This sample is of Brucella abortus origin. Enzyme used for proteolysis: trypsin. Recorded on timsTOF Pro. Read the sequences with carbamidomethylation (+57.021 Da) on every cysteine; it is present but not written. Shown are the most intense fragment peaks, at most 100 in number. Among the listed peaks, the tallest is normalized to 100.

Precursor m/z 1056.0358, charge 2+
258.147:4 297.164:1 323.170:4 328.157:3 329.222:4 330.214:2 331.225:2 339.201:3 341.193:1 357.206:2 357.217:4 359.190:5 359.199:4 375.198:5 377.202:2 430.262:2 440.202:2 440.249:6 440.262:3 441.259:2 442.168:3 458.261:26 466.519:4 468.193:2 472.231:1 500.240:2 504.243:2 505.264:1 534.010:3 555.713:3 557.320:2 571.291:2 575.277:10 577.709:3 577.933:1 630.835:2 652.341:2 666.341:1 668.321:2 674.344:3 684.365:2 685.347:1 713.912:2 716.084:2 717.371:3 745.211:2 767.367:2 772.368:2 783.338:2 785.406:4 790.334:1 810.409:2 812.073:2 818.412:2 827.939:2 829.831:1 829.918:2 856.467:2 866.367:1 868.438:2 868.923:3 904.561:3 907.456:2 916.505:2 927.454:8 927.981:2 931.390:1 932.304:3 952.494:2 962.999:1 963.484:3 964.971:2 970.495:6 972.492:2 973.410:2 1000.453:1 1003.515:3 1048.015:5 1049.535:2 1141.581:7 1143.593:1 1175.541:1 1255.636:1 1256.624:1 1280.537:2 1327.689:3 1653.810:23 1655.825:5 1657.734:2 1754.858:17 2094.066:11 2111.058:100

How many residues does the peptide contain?
Its length is 20 residues.

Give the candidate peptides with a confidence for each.
SVAVTPETANPEQIVAEAER (prob. 99%)

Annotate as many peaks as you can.
b3 = 258.15 | b4-H2O = 339.20 | b4 = 357.22 | y3 = 375.20 | b5-H2O = 440.25 | b5 = 458.26 | y4 = 504.24 | y10^2 = 571.29 | y5 = 575.28 | b7-H2O = 666.34 | y6 = 674.34 | b7 = 684.37 | b8 = 785.41 | y15-H2O^2 = 818.41 | y16-H2O^2 = 868.92 | y17^2 = 927.45 | y18^2 = 963.00 | b10 = 970.50 | y19-H2O^2 = 1003.52 | b11-H2O = 1049.54 | y10 = 1141.58 | y11 = 1255.64 | y15 = 1653.81 | y16 = 1754.86 | parent = 2111.06

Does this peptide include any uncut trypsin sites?
Missed cleavages: none.

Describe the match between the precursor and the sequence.
Error in ppm: +1.3 (calculated m/z 1056.0344).